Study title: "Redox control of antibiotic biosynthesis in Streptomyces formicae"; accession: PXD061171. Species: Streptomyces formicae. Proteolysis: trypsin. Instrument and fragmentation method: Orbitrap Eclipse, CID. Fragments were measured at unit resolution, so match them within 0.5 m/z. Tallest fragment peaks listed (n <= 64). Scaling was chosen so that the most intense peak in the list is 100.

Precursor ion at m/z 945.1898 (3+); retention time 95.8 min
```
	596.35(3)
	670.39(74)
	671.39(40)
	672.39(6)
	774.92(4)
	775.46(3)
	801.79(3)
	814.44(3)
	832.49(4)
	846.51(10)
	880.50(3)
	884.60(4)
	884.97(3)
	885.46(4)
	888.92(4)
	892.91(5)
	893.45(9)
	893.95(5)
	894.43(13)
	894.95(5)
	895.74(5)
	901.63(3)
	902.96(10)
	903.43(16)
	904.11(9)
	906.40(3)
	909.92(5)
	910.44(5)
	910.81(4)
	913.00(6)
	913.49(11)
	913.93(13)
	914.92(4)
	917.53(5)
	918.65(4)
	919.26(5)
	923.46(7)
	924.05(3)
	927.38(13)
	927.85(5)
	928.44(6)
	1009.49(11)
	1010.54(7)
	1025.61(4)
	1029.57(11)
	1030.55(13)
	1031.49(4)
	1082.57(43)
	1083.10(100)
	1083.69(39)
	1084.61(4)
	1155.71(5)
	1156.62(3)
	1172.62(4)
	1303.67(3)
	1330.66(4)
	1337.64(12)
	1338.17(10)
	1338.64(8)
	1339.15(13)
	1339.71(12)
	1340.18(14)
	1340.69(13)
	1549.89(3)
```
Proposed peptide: [TMTpro]-GYAAGAVDYISK[TMTpro]PFDPWVLR (fairly confident)
Mods: a TMTpro tag on the N-terminus and a TMTpro tag on K12 | Molecular formula: C122[13C]14H203N27[15N]4O34 | Error: +0.6 ppm | Bonds covered: 7 of 19 | Neutral mass: 2832.548 Da
Fragment assignments: 596.35 -> b3 | 670.39 -> y5 | 671.39 -> y5 isotope | 774.92 -> y10++ | 894.43 -> b7 | 903.43 -> b12++ | 913.49 -> y12++ | 1009.49 -> b8 | 1010.54 -> b8 isotope | 1029.57 -> y8 | 1082.57 -> b15++ | 1172.62 -> b9